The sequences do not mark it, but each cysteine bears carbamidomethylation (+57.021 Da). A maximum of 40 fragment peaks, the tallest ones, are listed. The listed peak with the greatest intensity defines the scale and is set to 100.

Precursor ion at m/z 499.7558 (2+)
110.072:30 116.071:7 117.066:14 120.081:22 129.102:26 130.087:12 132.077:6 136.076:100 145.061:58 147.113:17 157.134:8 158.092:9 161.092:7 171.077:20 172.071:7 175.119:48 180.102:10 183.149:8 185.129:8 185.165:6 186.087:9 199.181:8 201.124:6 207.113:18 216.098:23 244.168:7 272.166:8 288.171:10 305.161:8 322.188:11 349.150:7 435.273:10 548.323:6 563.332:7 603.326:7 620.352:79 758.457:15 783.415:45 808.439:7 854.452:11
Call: SGAYGQLFR
P(correct): 99%
PTMs: none | Calculated mass: 997.4981 Da | Mass error: -1.1 ppm | Explained intensity: 64% | Cleavages seen: 7 of 8 | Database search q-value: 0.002 | Measured neutral mass: 997.497 Da
Assigned peaks:
| m/z | ion |
|---|---|
| 136.08 | imm(Y) |
| 620.35 | y5 |
| 145.06 | b2 |
| 175.12 | y1 |
| 783.42 | y6 |
| 216.10 | b3 |
| 120.08 | imm(F) |
| 117.07 | a2 |
| 322.19 | y2 |
| 854.45 | y7 |
| 435.27 | y3 |
| 186.09 | int(GQ) |
| 158.09 | y1-NH3 |
| 305.16 | y2-NH3 |
| 563.33 | y4 |
| 349.15 | int(YGQ) |
| 603.33 | y5-NH3 |

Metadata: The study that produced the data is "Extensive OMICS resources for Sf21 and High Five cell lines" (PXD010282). The study's record names Spodoptera frugiperda and Trichoplusia ni. Conditions of this sample: strain: Sf21; material: cells; extract: tryptic peptides, high pH reversed-phase prefractionated; method: MaxQuant Andromeda peak list, HCD FTMS. Proteins were subjected to digestion with trypsin. These are deconvoluted peaks, so an ion of higher charge, the precursor included, can appear at its 1+ m/z.